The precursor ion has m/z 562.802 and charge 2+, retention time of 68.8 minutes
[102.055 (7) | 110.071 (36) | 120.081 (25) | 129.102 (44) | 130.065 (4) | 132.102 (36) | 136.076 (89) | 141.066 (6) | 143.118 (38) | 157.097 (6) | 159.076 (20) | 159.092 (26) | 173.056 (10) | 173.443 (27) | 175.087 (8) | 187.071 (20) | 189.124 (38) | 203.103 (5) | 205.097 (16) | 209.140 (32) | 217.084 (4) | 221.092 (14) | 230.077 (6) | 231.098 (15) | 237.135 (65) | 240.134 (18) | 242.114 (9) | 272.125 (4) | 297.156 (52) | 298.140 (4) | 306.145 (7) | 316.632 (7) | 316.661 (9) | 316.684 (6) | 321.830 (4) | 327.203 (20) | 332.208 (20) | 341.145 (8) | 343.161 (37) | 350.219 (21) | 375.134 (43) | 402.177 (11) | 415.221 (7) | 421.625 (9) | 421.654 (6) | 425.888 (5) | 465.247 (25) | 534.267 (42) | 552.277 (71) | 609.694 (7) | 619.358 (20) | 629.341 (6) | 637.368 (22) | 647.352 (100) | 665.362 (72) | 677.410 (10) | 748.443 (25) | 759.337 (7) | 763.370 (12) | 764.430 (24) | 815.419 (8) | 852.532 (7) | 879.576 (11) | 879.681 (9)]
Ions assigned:
y1 +I	132.102
y2 +G	189.124
b2 +HV	237.135
b3 +I	350.219
b4 +D	465.247
b5 +S	552.277
b6 +I	665.362
b7 +V	764.430
y4-18	343.161
b3-18	332.208
b5-18	534.267
b6-18	647.352
a2	209.140
a6	637.368
int. VG-28	129.102
int. VG	157.097
int. GD	173.056
int. GDG	230.077
int. VGD	272.125
int. VIDS	415.221
H immonium	110.071
Assignment: HVIDSIVGDGI
Est. probability: 99%
Alternative assignments: none close
Modified residues: none; Intensity explained: 52%; Bonds covered: 8 of 10; Protein: Serine protease FAM111A (FAM111A, Q96PZ2); Location: 385-395; Organism: Homo sapiens; Measured neutral mass: 1123.589 Da; Order taken from the database: H1-V2, G8-D9

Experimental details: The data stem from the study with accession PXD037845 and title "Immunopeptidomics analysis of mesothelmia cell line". Source species: Homo sapiens. No protease was used to prepare these peptides. Instrument for these spectra: Orbitrap Fusion.